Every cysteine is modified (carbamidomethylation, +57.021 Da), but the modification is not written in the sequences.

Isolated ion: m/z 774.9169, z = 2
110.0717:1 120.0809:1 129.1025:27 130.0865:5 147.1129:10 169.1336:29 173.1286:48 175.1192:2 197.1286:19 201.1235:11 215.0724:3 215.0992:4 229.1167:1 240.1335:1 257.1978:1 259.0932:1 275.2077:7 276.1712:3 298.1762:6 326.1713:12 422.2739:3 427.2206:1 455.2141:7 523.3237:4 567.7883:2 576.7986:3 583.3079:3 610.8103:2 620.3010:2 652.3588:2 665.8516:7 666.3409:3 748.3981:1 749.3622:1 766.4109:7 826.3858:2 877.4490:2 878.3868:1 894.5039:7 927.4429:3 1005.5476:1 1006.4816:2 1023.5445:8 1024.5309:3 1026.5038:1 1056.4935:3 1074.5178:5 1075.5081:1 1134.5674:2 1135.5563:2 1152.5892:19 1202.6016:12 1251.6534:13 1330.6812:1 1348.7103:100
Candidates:
1. SLPVEEKNETFKK [0.99]
PTMs: none; Chemical formula: C69H113N17O23; Theoretical neutral mass: 1547.8195 Da; Precursor error: -0.2 ppm; Intensity explained: 86%; Taxon: Mus musculus; Measured neutral mass: 1547.819 Da
Identified fragments: 120.0809 = Imm-F, 129.1025 = y1-H2O, 130.0865 = y1-NH3, 147.1129 = y1, 169.1336 = int PV-CO, 173.1286 = a2, 197.1286 = int PV, 201.1235 = b2, 229.1167 = int VE, 257.1978 = y2-H2O, 259.0932 = int EE, 275.2077 = y2, 276.1712 = int FK, 298.1762 = b3, 326.1713 = int PVE, 422.2739 = y3, 455.2141 = int PVEE, 523.3237 = y4, 567.7883 = y9-H2O(2+), 576.7986 = y9(2+), 583.3079 = int PVEEK, 665.8516 = y11-H2O(2+), 666.3409 = y11-NH3(2+), 748.3981 = y6-H2O, 766.4109 = y6, 894.5039 = y7, 1023.5445 = y8, 1026.5038 = b9, 1135.5563 = y9-NH3, 1152.5892 = y9, 1251.6534 = y10, 1348.7103 = y11

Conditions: Sample from Mus musculus. Experimental condition: material: testis; genotype: wild type; time: adult; extract: immunoprecipitate. The sample was digested using trypsin. Note that the instrument was Q Exactive. The peak lists were processed by MaxQuant, which moves fragments of known charge to their 1+ m/z.